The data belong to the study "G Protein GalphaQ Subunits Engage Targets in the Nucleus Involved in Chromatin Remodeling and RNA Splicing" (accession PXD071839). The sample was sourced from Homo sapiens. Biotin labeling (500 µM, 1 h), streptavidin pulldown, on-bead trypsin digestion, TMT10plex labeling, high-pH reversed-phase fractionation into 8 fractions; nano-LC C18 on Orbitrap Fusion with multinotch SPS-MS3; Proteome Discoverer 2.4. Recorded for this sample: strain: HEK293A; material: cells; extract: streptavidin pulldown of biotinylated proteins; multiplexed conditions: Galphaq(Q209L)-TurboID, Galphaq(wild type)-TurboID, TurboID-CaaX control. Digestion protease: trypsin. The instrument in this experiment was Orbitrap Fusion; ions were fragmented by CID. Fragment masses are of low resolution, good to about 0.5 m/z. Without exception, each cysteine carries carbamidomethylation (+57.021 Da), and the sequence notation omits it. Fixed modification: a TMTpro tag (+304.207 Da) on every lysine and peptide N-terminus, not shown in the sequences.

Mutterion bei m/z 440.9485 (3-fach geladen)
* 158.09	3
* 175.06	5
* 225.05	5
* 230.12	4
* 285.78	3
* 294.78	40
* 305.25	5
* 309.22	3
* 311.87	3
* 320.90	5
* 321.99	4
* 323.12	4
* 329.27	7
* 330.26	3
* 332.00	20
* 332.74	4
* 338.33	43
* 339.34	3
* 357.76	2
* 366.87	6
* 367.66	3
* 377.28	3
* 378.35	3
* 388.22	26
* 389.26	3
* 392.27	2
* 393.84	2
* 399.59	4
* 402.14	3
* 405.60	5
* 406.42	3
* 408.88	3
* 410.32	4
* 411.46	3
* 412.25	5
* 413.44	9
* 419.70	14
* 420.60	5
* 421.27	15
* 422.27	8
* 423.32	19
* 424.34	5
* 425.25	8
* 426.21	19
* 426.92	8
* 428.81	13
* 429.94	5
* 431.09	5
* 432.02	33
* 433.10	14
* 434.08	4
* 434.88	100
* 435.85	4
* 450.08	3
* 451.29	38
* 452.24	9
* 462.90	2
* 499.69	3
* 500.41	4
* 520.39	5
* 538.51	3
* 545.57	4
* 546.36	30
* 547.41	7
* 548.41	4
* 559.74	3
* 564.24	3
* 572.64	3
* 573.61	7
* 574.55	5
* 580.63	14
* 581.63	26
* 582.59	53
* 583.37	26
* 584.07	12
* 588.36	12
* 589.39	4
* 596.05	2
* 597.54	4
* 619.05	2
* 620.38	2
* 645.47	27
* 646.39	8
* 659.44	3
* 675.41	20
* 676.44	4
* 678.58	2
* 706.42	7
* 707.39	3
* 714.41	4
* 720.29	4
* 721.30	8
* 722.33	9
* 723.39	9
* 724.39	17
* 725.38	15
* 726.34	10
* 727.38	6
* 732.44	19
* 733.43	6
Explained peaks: 175.06 y1 | 645.47 b3 | 732.44 b4 | 423.32 b5^2 | 546.36 a2 | 434.88 p-H2O^3 | 646.39 b3 iso1 | 733.43 b4 iso1
Leading candidate: LRASLTLSR
Confidence in the match: 80%
Neutral mass: 1319.824 Da